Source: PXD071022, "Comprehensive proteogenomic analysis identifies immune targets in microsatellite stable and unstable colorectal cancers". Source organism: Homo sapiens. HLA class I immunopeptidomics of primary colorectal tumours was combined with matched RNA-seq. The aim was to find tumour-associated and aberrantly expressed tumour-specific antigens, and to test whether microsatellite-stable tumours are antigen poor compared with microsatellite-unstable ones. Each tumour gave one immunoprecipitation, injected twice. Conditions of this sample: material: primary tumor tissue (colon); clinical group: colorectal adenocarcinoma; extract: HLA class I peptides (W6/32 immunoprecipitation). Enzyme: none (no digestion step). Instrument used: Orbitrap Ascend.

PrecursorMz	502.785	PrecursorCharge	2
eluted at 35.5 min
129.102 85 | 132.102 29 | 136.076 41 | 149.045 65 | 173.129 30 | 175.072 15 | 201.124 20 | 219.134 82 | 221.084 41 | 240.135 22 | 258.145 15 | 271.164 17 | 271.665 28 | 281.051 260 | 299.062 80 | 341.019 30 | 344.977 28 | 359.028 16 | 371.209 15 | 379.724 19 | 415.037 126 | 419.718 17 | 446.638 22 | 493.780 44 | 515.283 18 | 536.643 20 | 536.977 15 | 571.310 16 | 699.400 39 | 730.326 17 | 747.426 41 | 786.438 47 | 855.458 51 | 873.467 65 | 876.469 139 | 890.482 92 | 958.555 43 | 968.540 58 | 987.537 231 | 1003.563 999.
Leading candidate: KEEKALSSL
Probability: 85%
Alternative assignments: KEEKASLSL (confidence 15%)
The evidence is split between these peptides.
Modified residues: none; Chemical formula: C43H77N11O16; Theoretical neutral mass: 1003.5550 Da; Organism: Homo sapiens
Matched peaks, assuming the first: 132.102 y1+, 219.134 y2+, 747.426 y7+, 876.469 y8+, 258.145 b2+, 515.283 b4+, 699.400 b6+, 786.438 b7+, 873.467 b8+, 201.124 y2-H2O+, 240.135 b2-H2O+, 855.458 b8-H2O+, 493.780 precursor-H2O++